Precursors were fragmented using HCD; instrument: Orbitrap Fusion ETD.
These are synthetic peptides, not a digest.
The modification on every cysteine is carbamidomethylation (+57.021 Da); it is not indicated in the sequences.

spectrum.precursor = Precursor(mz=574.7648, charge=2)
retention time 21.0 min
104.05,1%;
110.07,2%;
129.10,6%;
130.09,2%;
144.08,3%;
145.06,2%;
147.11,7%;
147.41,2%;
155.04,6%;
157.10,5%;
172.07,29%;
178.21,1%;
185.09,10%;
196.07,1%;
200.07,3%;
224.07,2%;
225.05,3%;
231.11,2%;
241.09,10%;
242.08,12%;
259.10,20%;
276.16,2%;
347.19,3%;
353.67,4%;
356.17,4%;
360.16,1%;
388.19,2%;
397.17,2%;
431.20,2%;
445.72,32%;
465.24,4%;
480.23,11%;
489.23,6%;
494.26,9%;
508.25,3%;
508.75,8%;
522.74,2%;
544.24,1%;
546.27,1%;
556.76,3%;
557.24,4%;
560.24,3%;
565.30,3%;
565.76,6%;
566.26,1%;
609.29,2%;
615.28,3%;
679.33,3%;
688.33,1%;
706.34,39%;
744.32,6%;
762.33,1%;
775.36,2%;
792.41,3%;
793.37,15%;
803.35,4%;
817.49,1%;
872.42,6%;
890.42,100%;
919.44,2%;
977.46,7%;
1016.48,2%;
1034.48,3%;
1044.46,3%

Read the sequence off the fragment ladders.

From precursor m/z 574.7648 and charge 2+, the neutral mass comes to 1147.515 Da.

The y ladder begins at 19.018 (water plus a proton) and is read from the C-terminus:
y1 147.11: +128.09 = K
y2 276.16: +129.05 = E
y3 347.19: +71.03 = A
y4 494.26: +147.07 = F
y5 609.29: +115.03 = D
y6 706.34: +97.05 = P
y7 793.37: +87.03 = S
y8 890.42: +97.05 = P
y9 977.46: +87.04 = S
y10 1034.48: +57.02 = G
The whole peptide (MH+) lies 114.04 above the last y ion, matching N

b ladder (N-terminus first), start = proton (1.007):
b2 172.07: +171.06 = perhaps G + N (order unknown)
b3 259.10: +87.03 = S

Peptide: NGSPSPDFAEK | calculated mass: 1147.515 Da.

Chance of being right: 99%
Explained peaks: 890.42 -> y8 | 706.34 -> y6 | 445.72 -> y8++ | 172.07 -> b2 | 259.10 -> b3 | 793.37 -> y7 | 242.08 -> b3-NH3 | 480.23 -> y9-H2O++ | 185.09 -> int. SP | 241.09 -> b3-H2O | 494.26 -> y4 | 147.11 -> y1 | 977.46 -> y9 | 129.10 -> y1-H2O | 565.76 -> parent-H2O++ | 489.23 -> y9++ | 155.04 -> b2-NH3 | 872.42 -> y8-H2O | 157.10 -> int. SP-CO | 353.67 -> y6++ | 560.24 -> int. PDFAE | 1034.48 -> y10 | 347.19 -> y3 | 615.28 -> int. PSPDFA | 144.08 -> a2 | 388.19 -> y7-H2O++ | 431.20 -> int. PDFA | 775.36 -> y7-H2O | 145.06 -> int. GS | 231.11 -> a3 | 609.29 -> y5 | 397.17 -> int. PSPD | 276.16 -> y2 | 130.09 -> y1-NH3 | 360.16 -> int. PDF | 566.26 -> parent-H2O++ M+1 | 544.24 -> int. PSPDF | 688.33 -> y6-H2O